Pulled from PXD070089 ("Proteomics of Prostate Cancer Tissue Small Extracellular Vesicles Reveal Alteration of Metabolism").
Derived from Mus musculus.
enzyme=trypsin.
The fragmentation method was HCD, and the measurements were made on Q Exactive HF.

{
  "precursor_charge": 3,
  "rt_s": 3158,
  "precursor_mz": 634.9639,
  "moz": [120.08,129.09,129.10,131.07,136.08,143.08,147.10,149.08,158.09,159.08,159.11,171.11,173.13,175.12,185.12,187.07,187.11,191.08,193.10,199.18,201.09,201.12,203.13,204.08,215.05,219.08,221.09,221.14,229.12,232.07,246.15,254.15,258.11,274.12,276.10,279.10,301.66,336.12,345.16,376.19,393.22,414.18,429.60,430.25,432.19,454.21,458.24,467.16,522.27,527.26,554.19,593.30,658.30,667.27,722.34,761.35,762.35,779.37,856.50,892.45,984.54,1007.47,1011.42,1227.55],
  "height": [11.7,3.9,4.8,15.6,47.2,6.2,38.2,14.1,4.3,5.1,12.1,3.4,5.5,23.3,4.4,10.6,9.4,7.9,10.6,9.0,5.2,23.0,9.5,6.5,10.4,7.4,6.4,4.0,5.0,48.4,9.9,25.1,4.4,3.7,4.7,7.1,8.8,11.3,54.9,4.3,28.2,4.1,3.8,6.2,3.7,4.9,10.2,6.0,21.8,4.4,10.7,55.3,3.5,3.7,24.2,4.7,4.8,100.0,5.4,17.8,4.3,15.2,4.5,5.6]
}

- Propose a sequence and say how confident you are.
  AC[+57.0215]LISMGYDLGEAEFAR
P(correct): 0.99

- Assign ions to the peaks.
  y7	779.37
y5	593.30
b3	345.16
b2	232.07
imm(Y)	136.08
y3	393.22
y6	722.34
y1	175.12
internal IS	201.12
y4	522.27
y8	892.45
y9	1007.47
imm(F)	120.08
internal GYD	336.12
internal GY-28	193.10
internal GE	187.07
b4	458.24
y2	246.15
internal SM-28	191.08
internal SM	219.08
internal YD	279.10
a2	204.08
internal GY	221.09
a4	430.25
internal MGYD	467.16
y11	1227.55
internal IS-28	173.13
internal EA	201.09
internal GE-28	159.08
internal DL	229.12
y7-17	762.35
y7-18	761.35
internal SMG	276.10
b9	1011.42
internal GEA	258.11
b5-18	527.26
y3-17	376.19
y1-17	158.09
internal C[+57.0215]L	274.12
b6-18	658.30
internal LG	171.11